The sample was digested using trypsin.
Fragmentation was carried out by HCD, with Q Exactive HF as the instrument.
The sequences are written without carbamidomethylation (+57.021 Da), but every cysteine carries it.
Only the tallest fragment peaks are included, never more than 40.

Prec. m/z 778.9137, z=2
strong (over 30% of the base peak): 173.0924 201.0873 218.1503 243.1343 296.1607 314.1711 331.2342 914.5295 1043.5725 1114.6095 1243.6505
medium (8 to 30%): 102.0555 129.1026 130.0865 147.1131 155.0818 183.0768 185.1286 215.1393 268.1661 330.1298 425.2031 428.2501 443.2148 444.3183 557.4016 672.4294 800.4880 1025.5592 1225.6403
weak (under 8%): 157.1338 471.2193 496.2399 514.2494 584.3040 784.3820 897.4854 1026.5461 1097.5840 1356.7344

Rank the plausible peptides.
EALEAENQDLLLAK
Estimated probability: 0.99

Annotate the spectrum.
a1 = 102.0555 | y1-18 = 129.1026 | y1-17 = 130.0865 | y1 = 147.1131 | int AL-28 = 157.1338 | a2 = 173.0924 | b2-18 = 183.0768 | int AL = 185.1286 | b2 = 201.0873 | int LE-28 = 215.1393 | y2 = 218.1503 | int LE = 243.1343 | b3-18 = 296.1607 | b3 = 314.1711 | int EAE = 330.1298 | y3 = 331.2342 | b4-18 = 425.2031 | b4 = 443.2148 | y4 = 444.3183 | int NQDL = 471.2193 | b5-18 = 496.2399 | b5 = 514.2494 | y5 = 557.4016 | y6 = 672.4294 | y7 = 800.4880 | y8 = 914.5295 | y9-18 = 1025.5592 | y9-17 = 1026.5461 | y9 = 1043.5725 | y10-17 = 1097.5840 | y10 = 1114.6095 | y11-18 = 1225.6403 | y11 = 1243.6505 | y12 = 1356.7344